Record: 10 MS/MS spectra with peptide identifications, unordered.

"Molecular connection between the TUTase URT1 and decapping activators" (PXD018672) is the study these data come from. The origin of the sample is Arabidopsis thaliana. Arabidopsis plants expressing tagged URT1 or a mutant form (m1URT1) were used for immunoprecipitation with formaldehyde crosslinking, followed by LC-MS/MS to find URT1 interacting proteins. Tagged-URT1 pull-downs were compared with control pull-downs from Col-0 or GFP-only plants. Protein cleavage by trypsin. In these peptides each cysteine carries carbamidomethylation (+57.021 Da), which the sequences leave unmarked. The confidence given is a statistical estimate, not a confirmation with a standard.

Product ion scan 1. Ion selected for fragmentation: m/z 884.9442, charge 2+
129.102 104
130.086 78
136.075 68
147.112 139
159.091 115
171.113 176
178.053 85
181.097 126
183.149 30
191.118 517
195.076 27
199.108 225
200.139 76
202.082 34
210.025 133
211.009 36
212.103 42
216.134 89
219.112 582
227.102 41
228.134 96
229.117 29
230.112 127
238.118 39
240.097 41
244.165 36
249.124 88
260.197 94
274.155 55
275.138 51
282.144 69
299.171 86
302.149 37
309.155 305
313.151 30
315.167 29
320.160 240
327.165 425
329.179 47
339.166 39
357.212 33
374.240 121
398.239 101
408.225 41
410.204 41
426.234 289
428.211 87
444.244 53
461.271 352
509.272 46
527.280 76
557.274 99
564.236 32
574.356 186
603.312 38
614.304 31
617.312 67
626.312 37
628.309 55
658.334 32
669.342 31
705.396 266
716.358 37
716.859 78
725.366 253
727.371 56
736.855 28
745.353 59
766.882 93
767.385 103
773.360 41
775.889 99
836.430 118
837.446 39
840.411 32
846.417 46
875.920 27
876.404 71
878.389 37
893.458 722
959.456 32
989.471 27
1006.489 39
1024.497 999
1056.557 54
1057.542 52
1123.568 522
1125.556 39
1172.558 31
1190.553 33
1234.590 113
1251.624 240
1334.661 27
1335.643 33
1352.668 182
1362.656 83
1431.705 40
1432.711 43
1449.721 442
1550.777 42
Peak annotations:
- 129.102: y1-H2O
- 130.086: y1-NH3
- 147.112: y1
- 171.113: internal-TP-CO
- 181.097: internal-TP-H2O
- 191.118: a2
- 199.108: internal-TP
- 200.139: internal-QV-CO
- 202.082: internal-SN
- 212.103: internal-TQ-H2O
- 219.112: b2
- 228.134: internal-QV
- 230.112: internal-TQ
- 249.124: internal-FT
- 260.197: y2
- 302.149: b3-H2O
- 309.155: internal-PTQ-H2O
- 315.167: internal-LSN
- 320.160: b3
- 327.165: internal-PTQ
- 329.179: internal-TQV
- 357.212: y3-NH3
- 374.240: y3
- 426.234: internal-PTQV
- 428.211: internal-TPTQ
- 444.244: y4-NH3
- 461.271: y4
- 557.274: internal-PTQVM
- 574.356: y5
- 617.312: y11-H2O(2+)
- 626.312: y11(2+)
- 628.309: b6-H2O
- 705.396: y6
- 716.358: y13-H2O(2+)
- 716.859: y13-NH3(2+)
- 725.366: y13(2+)
- 727.371: b7-H2O
- 766.882: y14-H2O(2+)
- 767.385: y14-NH3(2+)
- 775.889: y14(2+)
- 836.430: y7
- 840.411: y15-H2O(2+)
- 893.458: y8
- 1006.489: y9-H2O
- 1024.497: y9
- 1123.568: y10
- 1234.590: y11-NH3
- 1251.624: y11
- 1334.661: y12-H2O
- 1335.643: y12-NH3
- 1352.668: y12
- 1431.705: y13-H2O
- 1432.711: y13-NH3
- 1449.721: y13
- 1550.777: y14
Likeliest peptide: AFTPTQVMGMMLSNLK - 99%
Monoisotopic mass: 1767.8722 Da; Order not fixed by the main ion series: A1-F2

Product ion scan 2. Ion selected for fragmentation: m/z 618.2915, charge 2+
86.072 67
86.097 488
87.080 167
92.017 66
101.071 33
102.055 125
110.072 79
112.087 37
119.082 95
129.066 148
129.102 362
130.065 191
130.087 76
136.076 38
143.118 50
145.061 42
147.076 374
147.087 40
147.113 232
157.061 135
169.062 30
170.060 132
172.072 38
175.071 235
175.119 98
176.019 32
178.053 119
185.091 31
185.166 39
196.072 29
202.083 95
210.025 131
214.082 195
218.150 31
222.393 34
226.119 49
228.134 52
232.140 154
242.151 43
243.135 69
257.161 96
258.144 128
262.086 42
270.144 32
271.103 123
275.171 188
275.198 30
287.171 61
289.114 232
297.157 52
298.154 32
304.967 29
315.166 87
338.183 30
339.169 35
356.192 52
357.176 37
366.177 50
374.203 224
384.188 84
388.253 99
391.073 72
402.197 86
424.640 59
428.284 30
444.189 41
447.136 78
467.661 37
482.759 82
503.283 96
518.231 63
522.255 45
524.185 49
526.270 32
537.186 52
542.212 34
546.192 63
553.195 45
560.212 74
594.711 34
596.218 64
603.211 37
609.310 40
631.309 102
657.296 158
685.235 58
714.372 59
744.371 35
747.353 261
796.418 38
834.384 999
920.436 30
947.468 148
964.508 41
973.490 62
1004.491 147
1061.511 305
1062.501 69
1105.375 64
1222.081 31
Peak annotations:
- 86.097: Imm-L/I
- 101.071: Imm-Q
- 102.055: Imm-E
- 129.102: y1-H2O
- 130.087: y1-NH3
- 145.061: internal-SG
- 147.076: a2
- 147.113: y1
- 157.061: b2-H2O
- 175.071: b2
- 202.083: internal-SGG
- 214.082: b3-H2O
- 228.134: internal-GGL
- 242.151: internal-IQ
- 257.161: y2-H2O
- 258.144: y2-NH3
- 271.103: b4-H2O
- 275.171: y2
- 289.114: b4
- 315.166: internal-SGGL
- 357.176: internal-DIQ
- 374.203: a5
- 384.188: b5-H2O
- 388.253: y3
- 402.197: b5
- 447.136: internal-SEDD
- 503.283: y4
- 522.255: y10-H2O(2+)
- 747.353: y6
- 834.384: y7
- 947.468: y8
- 1004.491: y9
- 1061.511: y10
Likeliest peptide: SSGGLSEDDIQK - 99%
Monoisotopic mass: 1234.5677 Da; Order not fixed by the main ion series: E7-D8

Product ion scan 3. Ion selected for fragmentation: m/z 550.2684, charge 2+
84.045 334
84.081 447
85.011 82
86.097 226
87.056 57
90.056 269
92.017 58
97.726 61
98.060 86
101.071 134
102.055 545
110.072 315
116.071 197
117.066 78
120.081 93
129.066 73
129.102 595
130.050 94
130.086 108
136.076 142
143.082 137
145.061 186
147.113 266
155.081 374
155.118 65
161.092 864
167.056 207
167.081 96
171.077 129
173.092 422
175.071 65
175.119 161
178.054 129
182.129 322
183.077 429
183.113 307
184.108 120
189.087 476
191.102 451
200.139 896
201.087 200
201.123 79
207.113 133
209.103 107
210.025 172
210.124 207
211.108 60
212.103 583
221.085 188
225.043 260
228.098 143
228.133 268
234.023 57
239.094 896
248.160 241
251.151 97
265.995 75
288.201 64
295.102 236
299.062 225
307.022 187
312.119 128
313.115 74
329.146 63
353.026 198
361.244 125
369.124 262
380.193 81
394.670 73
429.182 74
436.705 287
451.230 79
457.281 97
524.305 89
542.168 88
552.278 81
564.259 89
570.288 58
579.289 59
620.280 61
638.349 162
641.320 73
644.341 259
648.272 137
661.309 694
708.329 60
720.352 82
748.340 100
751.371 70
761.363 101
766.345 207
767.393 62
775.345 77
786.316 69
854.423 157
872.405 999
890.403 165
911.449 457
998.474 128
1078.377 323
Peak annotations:
- 84.045: Imm-E-H2O
- 84.081: Imm-K-NH3
- 86.097: Imm-L/I
- 87.056: Imm-N
- 102.055: Imm-E
- 129.102: y1-H2O
- 130.086: y1-NH3
- 136.076: Imm-Y
- 147.113: y1
- 161.092: a2
- 171.077: b2-H2O
- 189.087: b2
- 228.098: b3-H2O
- 248.160: y2
- 361.244: y3
- 524.305: y4
- 638.349: y5
- 767.393: y6
- 854.423: y7
- 911.449: y8
- 998.474: y9
Likeliest peptide: TSGSENYITK - 99%
Monoisotopic mass: 1098.5193 Da; Order not fixed by the main ion series: none

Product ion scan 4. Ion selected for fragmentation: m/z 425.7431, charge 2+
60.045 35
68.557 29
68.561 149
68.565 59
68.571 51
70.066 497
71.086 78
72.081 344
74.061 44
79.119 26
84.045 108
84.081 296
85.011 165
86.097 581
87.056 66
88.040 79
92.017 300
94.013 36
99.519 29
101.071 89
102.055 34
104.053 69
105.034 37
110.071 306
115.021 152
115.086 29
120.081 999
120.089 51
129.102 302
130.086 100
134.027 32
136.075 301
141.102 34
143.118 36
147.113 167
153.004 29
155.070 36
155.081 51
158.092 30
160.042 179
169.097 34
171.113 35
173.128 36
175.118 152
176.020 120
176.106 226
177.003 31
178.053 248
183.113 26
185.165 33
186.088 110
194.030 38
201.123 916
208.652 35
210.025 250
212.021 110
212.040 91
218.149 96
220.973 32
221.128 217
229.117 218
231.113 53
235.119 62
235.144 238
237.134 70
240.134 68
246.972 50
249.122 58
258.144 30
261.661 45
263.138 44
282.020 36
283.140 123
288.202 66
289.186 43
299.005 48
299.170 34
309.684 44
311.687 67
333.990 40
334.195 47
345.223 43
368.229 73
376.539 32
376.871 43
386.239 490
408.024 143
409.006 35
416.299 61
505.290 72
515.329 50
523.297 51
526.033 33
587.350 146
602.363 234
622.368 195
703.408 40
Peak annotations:
- 60.045: Imm-S
- 74.061: Imm-T
- 86.097: Imm-L/I
- 120.081: Imm-F
- 158.092: y1-NH3
- 175.118: y1
- 221.128: a2
- 231.113: b2-H2O
- 240.134: internal-SGL-H2O
- 249.122: b2
- 258.144: internal-SGL
- 288.202: y2
- 345.223: y3
- 515.329: y5
- 602.363: y6
- 703.408: y7
Likeliest peptide: FTSGLGIR - 99%
Monoisotopic mass: 849.4709 Da; Order not fixed by the main ion series: G4-L5

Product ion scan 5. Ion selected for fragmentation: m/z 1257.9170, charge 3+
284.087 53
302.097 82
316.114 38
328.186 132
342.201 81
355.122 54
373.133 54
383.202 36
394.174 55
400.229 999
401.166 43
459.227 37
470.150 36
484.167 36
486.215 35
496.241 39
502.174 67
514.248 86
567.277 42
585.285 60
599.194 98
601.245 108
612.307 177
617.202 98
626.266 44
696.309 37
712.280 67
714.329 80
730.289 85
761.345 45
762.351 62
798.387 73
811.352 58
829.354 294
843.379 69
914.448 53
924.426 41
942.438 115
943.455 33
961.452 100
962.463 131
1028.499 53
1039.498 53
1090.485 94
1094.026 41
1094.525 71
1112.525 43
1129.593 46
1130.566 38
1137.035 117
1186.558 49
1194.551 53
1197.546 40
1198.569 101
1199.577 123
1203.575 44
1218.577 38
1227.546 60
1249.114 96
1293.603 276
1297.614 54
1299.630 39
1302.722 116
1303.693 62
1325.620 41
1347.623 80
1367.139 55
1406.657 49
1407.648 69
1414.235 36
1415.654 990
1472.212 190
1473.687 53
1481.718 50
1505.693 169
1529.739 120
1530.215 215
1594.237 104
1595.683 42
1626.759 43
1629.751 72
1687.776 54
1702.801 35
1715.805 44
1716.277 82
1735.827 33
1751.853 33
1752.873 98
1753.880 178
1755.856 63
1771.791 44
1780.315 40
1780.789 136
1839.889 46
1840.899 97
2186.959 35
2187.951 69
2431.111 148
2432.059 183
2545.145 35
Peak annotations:
- 284.087: internal-EGD-H2O
- 302.097: internal-EGD
- 316.114: internal-DAE
- 342.201: b3
- 373.133: internal-EGDA
- 383.202: y3-NH3
- 400.229: y3
- 401.166: internal-VEGD
- 496.241: b5-H2O
- 514.248: b5
- 567.277: b6-H2O
- 585.285: b6
- 612.307: y5
- 696.309: b7-H2O
- 714.329: b7
- 798.387: y6
- 811.352: b8-H2O
- 829.354: b8
- 914.448: a9
- 924.426: b9-H2O
- 942.438: b9
- 943.455: y7-H2O
- 961.452: y7
- 962.463: y16(2+)
- 1039.498: b10
- 1090.485: y8
- 1137.035: y19(2+)
- 1186.558: b11
- 1194.551: y20(2+)
- 1203.575: y9
- 1293.603: y22(2+)
- 1347.623: y11
- 1367.139: y23(2+)
- 1406.657: y24-H2O(2+)
- 1415.654: y24(2+)
- 1472.212: y25(2+)
- 1505.693: y13
- 1594.237: y27(2+)
- 1629.751: y28(2+)
- 1771.791: y31-NH3(2+)
- 1780.315: y31(2+)
Likeliest peptide: IVEGDAEDLPFPTDYADRYVSAGSIEYWPDPQR - 99%
Monoisotopic mass: 3770.7377 Da; Order not fixed by the main ion series: I1-V2, G4-D5, P12-T13, Y15-D17, R18-V20, S21-A22, G23-S24, P29-D30, P31-R33

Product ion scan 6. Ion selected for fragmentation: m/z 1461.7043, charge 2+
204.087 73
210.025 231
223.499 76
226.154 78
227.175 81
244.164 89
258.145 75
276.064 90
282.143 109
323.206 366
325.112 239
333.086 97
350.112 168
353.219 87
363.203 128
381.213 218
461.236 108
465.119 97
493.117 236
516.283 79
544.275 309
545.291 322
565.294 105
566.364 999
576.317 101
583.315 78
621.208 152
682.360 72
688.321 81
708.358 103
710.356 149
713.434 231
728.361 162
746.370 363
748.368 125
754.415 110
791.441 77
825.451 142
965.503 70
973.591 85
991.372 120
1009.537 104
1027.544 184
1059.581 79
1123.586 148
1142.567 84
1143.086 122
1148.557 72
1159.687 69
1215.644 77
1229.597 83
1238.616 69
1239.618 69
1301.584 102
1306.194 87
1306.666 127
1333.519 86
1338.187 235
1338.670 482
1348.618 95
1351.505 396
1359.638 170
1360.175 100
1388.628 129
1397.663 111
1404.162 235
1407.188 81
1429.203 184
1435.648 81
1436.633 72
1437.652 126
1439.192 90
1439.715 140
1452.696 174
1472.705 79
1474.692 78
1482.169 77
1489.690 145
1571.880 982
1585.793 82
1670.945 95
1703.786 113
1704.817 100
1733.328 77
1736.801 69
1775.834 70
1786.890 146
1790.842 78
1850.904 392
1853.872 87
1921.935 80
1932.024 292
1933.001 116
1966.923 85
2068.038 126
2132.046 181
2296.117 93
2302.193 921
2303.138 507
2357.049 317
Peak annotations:
- 226.154: y2-H2O
- 244.164: y2
- 276.064: b2
- 323.206: internal-PPK
- 333.086: b3
- 465.119: a4
- 493.117: b4
- 566.364: y5
- 621.208: b5
- 713.434: y6
- 973.591: y8
- 991.372: b8
- 1143.086: y20-NH3(2+)
- 1159.687: y10
- 1215.644: y21(2+)
- 1333.519: b11-H2O
- 1351.505: b11
- 1388.628: b24(2+)
- 1452.696: p-H2O(2+)
- 1571.880: y14
- 1670.945: y15
- 1932.024: y17
- 2302.193: y20
- 2357.049: b20
Likeliest peptide: DCGCKPCICTVPEVSSVFIFPPKPK - 99%
Monoisotopic mass: 2921.3948 Da; Order not fixed by the main ion series: D1-C2, P6-I8, C9-T10, P12-S15, S16-V17, F18-I19, P21-K23

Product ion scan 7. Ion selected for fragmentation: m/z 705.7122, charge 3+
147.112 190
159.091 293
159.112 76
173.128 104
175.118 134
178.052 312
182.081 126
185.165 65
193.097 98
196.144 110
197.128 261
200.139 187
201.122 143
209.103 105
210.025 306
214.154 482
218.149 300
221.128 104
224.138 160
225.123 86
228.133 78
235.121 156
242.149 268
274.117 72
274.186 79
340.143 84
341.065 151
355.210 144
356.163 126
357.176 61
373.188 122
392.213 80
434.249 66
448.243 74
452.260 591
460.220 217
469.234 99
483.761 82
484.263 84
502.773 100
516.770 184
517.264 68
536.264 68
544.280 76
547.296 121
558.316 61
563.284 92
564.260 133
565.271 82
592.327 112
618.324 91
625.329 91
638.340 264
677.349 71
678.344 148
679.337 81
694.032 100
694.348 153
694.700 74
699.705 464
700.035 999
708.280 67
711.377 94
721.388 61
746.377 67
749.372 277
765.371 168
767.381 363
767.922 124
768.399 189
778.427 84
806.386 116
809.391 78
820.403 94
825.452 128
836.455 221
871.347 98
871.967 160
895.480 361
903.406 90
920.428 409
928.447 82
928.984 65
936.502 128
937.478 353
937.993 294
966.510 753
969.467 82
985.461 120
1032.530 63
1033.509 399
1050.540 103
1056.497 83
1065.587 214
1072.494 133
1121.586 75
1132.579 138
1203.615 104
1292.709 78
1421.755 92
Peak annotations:
- 147.112: y1
- 159.091: Imm-W
- 200.139: y2-H2O
- 201.122: y2-NH3
- 209.103: internal-AH
- 214.154: a2
- 218.149: y2
- 224.138: b2-H2O
- 225.123: b2-NH3
- 228.133: internal-NL
- 235.121: internal-PH
- 242.149: b2
- 340.143: internal-MAH
- 355.210: y3
- 356.163: b3-NH3
- 357.176: internal-LEN
- 373.188: b3
- 434.249: y4-H2O
- 448.243: y7(2+)
- 452.260: y4
- 460.220: b8-H2O(2+)
- 469.234: b8(2+)
- 483.761: y8(2+)
- 484.263: y8(2+) iso1
- 516.770: b9-H2O(2+)
- 517.264: b9-NH3(2+)
- 563.284: b5-H2O
- 564.260: b5-NH3
- 625.329: y16(3+)
- 638.340: y5
- 677.349: b6-NH3
- 699.705: p-H2O(3+)
- 700.035: p-NH3(3+)
- 711.377: y12(2+)
- 749.372: y6-H2O
- 767.381: y6
- 767.922: y13(2+)
- 806.386: b7-NH3
- 836.455: y14(2+)
- 871.967: y15(2+)
- 895.480: y7
- 920.428: b8-NH3
- 928.984: y16-NH3(2+)
- 937.478: y16(2+)
- 966.510: y8
- 1032.530: b9-H2O
- 1033.509: b9-NH3
- 1050.540: b9
- 1065.587: y9
- 1132.579: b10-NH3
- 1203.615: b11-NH3
- 1292.709: y11
- 1421.755: y12
Likeliest peptide: QLMAHLENLVAKEWPHAK - 99%
Monoisotopic mass: 2114.1095 Da; Order not fixed by the main ion series: Q1-L2

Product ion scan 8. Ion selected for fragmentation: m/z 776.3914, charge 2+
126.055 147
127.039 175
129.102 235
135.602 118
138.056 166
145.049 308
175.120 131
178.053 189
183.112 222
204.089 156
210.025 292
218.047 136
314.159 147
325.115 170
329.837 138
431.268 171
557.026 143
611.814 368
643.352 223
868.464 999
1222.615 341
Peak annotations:
- 175.120: y1
- 183.112: b2-H2O
- 431.268: y4
- 611.814: y12(2+)
- 643.352: y6
- 868.464: y8
- 1222.615: y12
Likeliest peptide: VTEPDAAPQPDGAKR - 90%
Monoisotopic mass: 1550.7689 Da; Order not fixed by the main ion series: V1-E3, P4-A7, P8-Q9, P10-D11, G12-K14

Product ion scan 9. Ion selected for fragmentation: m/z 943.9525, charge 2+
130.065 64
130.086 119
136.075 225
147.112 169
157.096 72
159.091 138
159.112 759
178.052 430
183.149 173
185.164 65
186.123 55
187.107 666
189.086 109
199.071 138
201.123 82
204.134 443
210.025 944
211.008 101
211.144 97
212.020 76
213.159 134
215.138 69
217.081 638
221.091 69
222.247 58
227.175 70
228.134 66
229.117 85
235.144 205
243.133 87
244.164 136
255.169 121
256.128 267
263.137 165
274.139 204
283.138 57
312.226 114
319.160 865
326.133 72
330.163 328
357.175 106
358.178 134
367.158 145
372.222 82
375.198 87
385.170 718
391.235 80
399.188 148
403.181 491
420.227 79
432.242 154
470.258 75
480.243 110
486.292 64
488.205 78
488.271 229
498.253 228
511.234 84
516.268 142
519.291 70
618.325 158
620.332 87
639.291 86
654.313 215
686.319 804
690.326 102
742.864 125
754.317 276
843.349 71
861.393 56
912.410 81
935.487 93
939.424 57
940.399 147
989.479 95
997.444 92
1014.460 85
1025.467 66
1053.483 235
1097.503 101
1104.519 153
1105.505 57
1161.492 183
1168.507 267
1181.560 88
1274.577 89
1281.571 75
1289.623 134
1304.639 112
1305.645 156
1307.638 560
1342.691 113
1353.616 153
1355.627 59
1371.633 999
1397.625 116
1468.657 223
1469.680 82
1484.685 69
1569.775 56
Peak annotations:
- 130.086: y1-NH3
- 136.075: Imm-Y
- 147.112: y1
- 235.144: a2
- 244.164: y2
- 263.137: b2
- 372.222: y4
- 519.291: y5
- 620.332: y6
- 935.487: y9
- 1181.560: y11
- 1397.625: y13
- 1468.657: y14
Likeliest peptide: VYGVASEDMDSLTFGAPK - 90%
Monoisotopic mass: 1885.8768 Da; Order not fixed by the main ion series: V1-Y2, G3-V4, S6-E7, D8-M9, D10-L12, G15-A16

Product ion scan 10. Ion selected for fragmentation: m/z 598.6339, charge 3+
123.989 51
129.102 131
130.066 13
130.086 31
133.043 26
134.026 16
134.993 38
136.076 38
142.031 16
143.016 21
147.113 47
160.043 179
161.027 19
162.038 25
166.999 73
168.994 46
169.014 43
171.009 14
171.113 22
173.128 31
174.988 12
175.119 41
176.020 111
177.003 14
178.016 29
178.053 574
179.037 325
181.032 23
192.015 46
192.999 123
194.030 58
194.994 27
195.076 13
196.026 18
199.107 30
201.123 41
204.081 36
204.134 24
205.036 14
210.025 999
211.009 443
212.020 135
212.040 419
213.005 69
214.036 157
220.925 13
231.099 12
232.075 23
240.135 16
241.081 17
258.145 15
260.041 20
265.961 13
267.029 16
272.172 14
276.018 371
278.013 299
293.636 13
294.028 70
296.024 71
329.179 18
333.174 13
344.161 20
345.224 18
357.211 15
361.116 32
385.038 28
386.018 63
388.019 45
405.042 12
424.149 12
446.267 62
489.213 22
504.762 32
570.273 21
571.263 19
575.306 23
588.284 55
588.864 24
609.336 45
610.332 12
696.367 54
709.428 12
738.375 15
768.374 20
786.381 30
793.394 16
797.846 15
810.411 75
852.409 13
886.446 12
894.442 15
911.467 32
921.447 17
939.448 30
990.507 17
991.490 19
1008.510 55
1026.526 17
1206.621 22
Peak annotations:
- 133.043: a1
- 136.076: Imm-Y
- 175.119: y1
- 204.081: a2
- 232.075: b2
- 345.224: y3
- 361.116: b3
- 489.213: b4
- 504.762: y9(2+)
- 570.273: b5-H2O
- 588.284: b5
- 609.336: y5
- 696.367: y6
- 768.374: b7-H2O
- 786.381: b7
- 810.411: y7
- 911.467: y8
- 990.507: y9-H2O
- 991.490: y9-NH3
- 1008.510: y9
- 1206.621: y11
Likeliest peptide: CAEKVPTPTNSYTGIR - 90%
Monoisotopic mass: 1792.8778 Da; Order not fixed by the main ion series: C1-A2, P6-T7, Y12-T13, G14-I15